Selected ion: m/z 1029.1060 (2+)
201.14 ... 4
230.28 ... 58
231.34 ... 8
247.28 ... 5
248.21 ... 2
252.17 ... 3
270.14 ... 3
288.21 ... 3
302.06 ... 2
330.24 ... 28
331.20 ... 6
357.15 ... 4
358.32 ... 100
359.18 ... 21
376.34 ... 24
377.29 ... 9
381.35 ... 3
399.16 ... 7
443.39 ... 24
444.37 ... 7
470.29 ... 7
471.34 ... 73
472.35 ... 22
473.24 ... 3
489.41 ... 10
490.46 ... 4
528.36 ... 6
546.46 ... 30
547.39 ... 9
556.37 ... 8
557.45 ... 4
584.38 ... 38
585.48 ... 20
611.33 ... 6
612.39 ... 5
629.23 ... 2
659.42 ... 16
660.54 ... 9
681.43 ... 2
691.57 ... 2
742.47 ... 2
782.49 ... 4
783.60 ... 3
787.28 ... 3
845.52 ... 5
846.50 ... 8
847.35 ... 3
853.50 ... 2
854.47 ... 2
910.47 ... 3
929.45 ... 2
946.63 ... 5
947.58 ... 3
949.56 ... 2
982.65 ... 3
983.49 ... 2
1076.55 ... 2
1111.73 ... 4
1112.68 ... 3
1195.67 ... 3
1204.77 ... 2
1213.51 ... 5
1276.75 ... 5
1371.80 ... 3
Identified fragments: a1 = 330.24, b1 = 358.32, b1 M+1 = 359.18, y1 = 376.34, a2 = 443.39, b2 = 471.34, y2 = 489.41, y2 M+1 = 490.46, y3-H2O = 528.36, y3 = 546.46, y3 M+1 = 547.39, a3 = 556.37, b3 = 584.38, y4 = 659.42, b4 = 681.43, b5 = 782.49, y5 = 845.52, b6 = 853.50, y6 = 946.63, y6 M+1 = 947.58, b7 = 982.65, b7 M+1 = 983.49, b8 = 1111.73, b8 M+1 = 1112.68, b9-NH3 = 1195.67, y8 = 1204.77
Suggested sequence: [TMT6plex]-QILPTAEETWLGLK[TMT6plex]
Est. probability: 0.95
Alternatives: [TMT6plex]-QIIPTAEETWLGLK[TMT6plex], 0.05
Chemical formula: C90[13C]8H159N19[15N]2O26
Precursor mass error: +0.0 ppm
Matched intensity: 64%
Cleavages seen: 13 of 13
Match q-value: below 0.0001

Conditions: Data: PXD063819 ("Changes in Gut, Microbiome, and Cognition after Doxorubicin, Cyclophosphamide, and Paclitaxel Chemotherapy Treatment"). Sample species: Mus musculus. Mice were treated with chemotherapy (doxorubicin, cyclophosphamide and paclitaxel) to relate intestinal inflammation, gut microbiome changes and cognitive changes. Proteins were quantified in one TMT multiplex combining treated and control samples, split into basic-pH super-fractions. The digesting enzyme was trypsin. Instrument = Orbitrap Eclipse. Fragment tolerance: 0.5 m/z.